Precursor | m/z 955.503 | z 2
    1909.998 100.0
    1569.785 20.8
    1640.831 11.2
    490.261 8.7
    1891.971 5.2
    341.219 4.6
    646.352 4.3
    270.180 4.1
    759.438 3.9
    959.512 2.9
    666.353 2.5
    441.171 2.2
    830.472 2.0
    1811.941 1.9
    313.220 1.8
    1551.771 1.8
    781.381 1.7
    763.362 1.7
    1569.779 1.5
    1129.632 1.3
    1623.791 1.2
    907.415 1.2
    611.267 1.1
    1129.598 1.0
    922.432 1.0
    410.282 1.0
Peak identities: 490.26 = y(4) | 646.35 = y(6) | 759.44 = y(7) | 830.47 = y(8) | 959.51 = y(9) | 1129.63 = y(11) | 1569.79 = y(15) | 1640.83 = y(16) | 270.18 = b(3) | 341.22 = b(4) | 666.35 = b(7) | 781.38 = b(8) | 1551.77 = y(15)-H2O | 1623.79 = y(16)-NH3 | 763.36 = b(8)-H2O | 1910.00 = prec | 441.17 = int PNND
Top candidate: VGIAPNNDGLEALGVSLDR
How sure: 0.99
Modifications: none
Elemental formula: C81H136N24O29
Theoretical neutral mass: 1908.9905 Da
Explained intensity: 92%
Protein match: Dihydrolipoyl dehydrogenase (CCNA_01805, A0A0H3C955)
Species: Caulobacter vibrioides
Measured neutral mass: 1908.991 Da
Cleavage: one end was not made by the enzyme

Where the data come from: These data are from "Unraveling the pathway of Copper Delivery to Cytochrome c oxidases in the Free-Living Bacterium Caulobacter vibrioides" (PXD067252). In terms of species, the sample is from Caulobacter vibrioides NA1000. Sample details: strain: NA1000; material: whole cells. Digest: trypsin. Recorded on timsTOF Pro.